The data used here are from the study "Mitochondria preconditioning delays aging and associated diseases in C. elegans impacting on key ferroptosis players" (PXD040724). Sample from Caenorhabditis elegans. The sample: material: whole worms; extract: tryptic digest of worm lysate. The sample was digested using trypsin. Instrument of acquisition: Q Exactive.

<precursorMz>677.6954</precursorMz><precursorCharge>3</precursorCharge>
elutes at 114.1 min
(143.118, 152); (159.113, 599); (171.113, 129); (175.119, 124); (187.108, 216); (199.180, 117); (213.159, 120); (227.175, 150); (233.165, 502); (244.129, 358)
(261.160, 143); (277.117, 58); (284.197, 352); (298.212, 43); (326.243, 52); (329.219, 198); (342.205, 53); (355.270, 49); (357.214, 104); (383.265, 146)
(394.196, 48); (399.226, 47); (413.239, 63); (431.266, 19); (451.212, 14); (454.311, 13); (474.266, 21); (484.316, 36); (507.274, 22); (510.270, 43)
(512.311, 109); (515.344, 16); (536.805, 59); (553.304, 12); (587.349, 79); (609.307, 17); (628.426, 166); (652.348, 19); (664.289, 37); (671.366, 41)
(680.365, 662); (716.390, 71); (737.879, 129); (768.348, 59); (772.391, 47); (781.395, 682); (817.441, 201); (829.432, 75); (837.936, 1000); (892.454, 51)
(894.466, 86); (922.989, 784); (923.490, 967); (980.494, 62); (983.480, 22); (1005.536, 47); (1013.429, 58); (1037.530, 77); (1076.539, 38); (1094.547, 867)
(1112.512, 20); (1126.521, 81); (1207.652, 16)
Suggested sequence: SVGIISDGTETVEDIAIRR
Reliability: 99%
Modified residues: none | Elemental formula: C85H147N25O32 | Monoisotopic mass: 2030.0644 Da | Explained intensity: 68% | Cleavages seen: 10 of 18 | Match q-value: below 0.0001 | Residues the ladder does not order: S1-V2, G8-E10, T11-D14, A16-R18
Ion assignments:
(143.118, 152) int GI-CO; (159.113, 599) a2; (171.113, 129) int GI; (175.119, 124) y1; (187.108, 216) b2; (199.180, 117) int II-CO; (213.159, 120) ?; (227.175, 150) int II; (233.165, 502) ?; (244.129, 358) b3
(261.160, 143) ?; (277.117, 58) ?; (284.197, 352) int GII; (298.212, 43) int IAI; (326.243, 52) ?; (329.219, 198) a4; (342.205, 53) ?; (355.270, 49) ?; (357.214, 104) b4; (383.265, 146) int VGII
(394.196, 48) ?; (399.226, 47) ?; (413.239, 63) int DIAI; (431.266, 19) ?; (451.212, 14) ?; (454.311, 13) int IAIR; (474.266, 21) ?; (484.316, 36) ?; (507.274, 22) ?; (510.270, 43) ?
(512.311, 109) ?; (515.344, 16) y4; (536.805, 59) y9 2+; (553.304, 12) ?; (587.349, 79) ?; (609.307, 17) ?; (628.426, 166) y5; (652.348, 19) ?; (664.289, 37) ?; (671.366, 41) ?
(680.365, 662) y12 2+; (716.390, 71) ?; (737.879, 129) y13 2+; (768.348, 59) ?; (772.391, 47) y14-H2O 2+; (781.395, 682) y14 2+; (817.441, 201) ?; (829.432, 75) ?; (837.936, 1000) y15 2+; (892.454, 51) ?
(894.466, 86) ?; (922.989, 784) y17 2+; (923.490, 967) y17 2+ 13C; (980.494, 62) ?; (983.480, 22) ?; (1005.536, 47) ?; (1013.429, 58) ?; (1037.530, 77) ?; (1076.539, 38) ?; (1094.547, 867) ?
(1112.512, 20) ?; (1126.521, 81) ?; (1207.652, 16) ?
Probably mixed in: FIGGYTELDALR (2+, m/z 677.85): 261.160 [b2]; 474.266 [y4]; 587.349 [y5]; 716.390 [y6]; 817.441 [y7]; 1037.530 [y9]; 1094.547 [y10]